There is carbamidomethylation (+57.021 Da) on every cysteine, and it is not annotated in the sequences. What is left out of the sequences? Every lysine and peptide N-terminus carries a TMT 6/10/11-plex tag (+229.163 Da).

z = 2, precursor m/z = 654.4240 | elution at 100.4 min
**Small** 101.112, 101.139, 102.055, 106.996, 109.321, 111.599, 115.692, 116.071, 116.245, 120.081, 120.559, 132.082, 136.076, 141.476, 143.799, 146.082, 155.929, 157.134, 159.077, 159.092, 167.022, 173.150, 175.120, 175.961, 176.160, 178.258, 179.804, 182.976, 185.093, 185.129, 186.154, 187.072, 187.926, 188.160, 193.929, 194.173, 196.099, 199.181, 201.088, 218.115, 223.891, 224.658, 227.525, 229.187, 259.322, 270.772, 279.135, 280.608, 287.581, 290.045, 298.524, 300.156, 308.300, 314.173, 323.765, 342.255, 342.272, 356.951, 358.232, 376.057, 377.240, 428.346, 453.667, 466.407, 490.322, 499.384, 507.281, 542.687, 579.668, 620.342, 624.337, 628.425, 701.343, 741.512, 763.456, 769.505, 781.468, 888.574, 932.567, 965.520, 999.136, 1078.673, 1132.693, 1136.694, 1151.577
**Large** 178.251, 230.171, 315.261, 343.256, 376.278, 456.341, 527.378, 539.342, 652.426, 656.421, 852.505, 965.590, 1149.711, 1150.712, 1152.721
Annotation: y1 +K = 376.278, y2 +Y = 539.342, y3 +I = 652.426, y4 +E = 781.468, y5 +A = 852.505, y6 +L = 965.590, b1 +L = 343.256, b2 +L = 456.341, b3 +A = 527.378, b4 +E = 656.421, b5 +I = 769.505, b6 +Y = 932.567, y4-H2O = 763.456, a1 = 315.261, a2 = 428.346, a3 = 499.384, a4 = 628.425, a5 = 741.512, LA-CO internal = 157.134, LA internal = 185.129, AE internal = 201.088, LAE internal = 314.173, Imm-E = 102.055, Imm-Y = 136.076, whole tag = 230.171
Possible sequences: {"LLAEIYK": "99%"}
PTMs: only the fixed ones | Monoisotopic mass: 1306.8266 Da | Precursor error: +5.2 ppm | Intensity explained: 65% | Bond coverage: 6 of 6 | From protein: AAA ATPase central domain protein (Dhaf_3309, B8G2H7) | Position in protein: 413-419 | Taxon: Desulfitobacterium hafniense | Measured neutral mass: 1306.833 Da

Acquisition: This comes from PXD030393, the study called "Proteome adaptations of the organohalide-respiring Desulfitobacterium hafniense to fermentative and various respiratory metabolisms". The sample was taken from Desulfitobacterium hafniense DCB-2. The sample: strain: DCB-2; material: cells; extract: OFF-Gel peptide fraction; fraction: 06. Enzymatic digestion was performed using trypsin. How were the spectra acquired? On Orbitrap Fusion Lumos, using HCD.